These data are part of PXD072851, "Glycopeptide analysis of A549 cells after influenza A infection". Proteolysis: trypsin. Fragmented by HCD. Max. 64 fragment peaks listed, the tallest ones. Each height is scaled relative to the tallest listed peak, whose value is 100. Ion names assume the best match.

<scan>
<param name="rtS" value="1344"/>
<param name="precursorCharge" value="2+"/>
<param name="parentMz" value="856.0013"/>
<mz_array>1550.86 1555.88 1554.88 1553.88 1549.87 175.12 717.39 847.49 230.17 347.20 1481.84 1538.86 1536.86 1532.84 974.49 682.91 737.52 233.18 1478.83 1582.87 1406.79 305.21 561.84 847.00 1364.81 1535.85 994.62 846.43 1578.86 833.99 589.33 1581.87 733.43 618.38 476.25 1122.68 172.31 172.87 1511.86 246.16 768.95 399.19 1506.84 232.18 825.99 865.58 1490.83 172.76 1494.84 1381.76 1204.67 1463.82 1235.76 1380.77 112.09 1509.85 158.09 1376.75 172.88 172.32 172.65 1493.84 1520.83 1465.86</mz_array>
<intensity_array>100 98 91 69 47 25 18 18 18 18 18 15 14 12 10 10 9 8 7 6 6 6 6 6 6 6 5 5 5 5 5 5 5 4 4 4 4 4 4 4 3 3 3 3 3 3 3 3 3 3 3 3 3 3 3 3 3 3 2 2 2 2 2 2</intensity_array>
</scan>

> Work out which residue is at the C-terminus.
Residue: arginine (R).

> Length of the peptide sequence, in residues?
It contains 9 residues.

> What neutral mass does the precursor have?
Applying (m/z − 1.00728) × 2 yields 1709.988 Da.

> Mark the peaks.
{"y1 +R": 175.12, "y2 +A": 246.16, "y3 +T": 347.20, "y4 +E": 476.25, "y5 +L": 589.33, "y6 +Q": 717.39, "y7 +E": 846.43, "y8 +Q": 974.49, "b1 +(tmtpro)-K(tmtpro)": 737.52, "b2 +Q": 865.58, "b3 +E": 994.62, "b4 +Q": 1122.68, "b4^2": 561.84, "b5 +L": 1235.76, "b5^2": 618.38, "b6 +E": 1364.81, "b6^2": 682.91, "b7 +T": 1465.86, "b7^2": 733.43, "b8^2 +A": 768.95, "y1-17": 158.09, "p-18^2": 847.00, "p-17^2": 847.49, "R-17 immonium": 112.09, "whole tag": 305.21}

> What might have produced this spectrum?
  (tmtpro)-K(tmtpro)QEQLETAR (almost certain)

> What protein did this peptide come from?
Glycerol-3-phosphate dehydrogenase, mitochondrial (GPD2, P43304, Homo sapiens), residues 588 to 596.

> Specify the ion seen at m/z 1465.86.
You are looking at b7 at m/z 1465.86, which corresponds to the first 7 residues (KQEQLET), charge 1+.

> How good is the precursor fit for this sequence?
The theoretical value, m/z 856.0033, yields a relative error of -2.4 ppm.

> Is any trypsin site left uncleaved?
missed=1; after K1.